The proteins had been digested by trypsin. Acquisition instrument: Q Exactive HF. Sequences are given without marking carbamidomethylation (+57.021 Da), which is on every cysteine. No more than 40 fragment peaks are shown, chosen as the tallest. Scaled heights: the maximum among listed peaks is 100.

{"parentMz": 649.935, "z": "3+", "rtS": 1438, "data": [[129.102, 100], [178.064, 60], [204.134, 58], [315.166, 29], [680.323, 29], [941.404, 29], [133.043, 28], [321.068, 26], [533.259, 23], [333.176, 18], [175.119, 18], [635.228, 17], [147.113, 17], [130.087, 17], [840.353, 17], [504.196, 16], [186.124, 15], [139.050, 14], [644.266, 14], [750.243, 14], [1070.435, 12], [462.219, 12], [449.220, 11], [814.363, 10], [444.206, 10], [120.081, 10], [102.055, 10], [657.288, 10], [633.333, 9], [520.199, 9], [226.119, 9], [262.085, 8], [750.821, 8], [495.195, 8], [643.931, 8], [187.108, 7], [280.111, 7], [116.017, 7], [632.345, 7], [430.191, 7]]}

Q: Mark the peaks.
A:
102.055: imm E
120.081: imm F
129.102: y1-H2O
130.087: y1-NH3
133.043: a1
147.113: y1
186.124: y2-H2O
187.108: y2-NH3
204.134: y2
262.085: TC internal
315.166: y3-H2O
321.068: b2
333.176: y3
430.191: KADD internal
444.206: y4-H2O
462.219: y4
495.195: b8-H2O++
504.196: b8++
520.199: b4
533.259: y5
635.228: b5
643.931: prec-H2O+++
644.266: prec-NH3+++
657.288: y11++
680.323: y6
750.243: b6
814.363: y14++
840.353: y7
941.404: y8
1070.435: y9

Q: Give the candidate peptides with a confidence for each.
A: CCKADDKETCFAEEGK [firm]

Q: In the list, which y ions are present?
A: y1, y2, y3, y4, y5, y6, y7, y8, y9, y11 and y14.

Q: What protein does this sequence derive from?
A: Albumin (ALB, P02768), residues 582 to 597.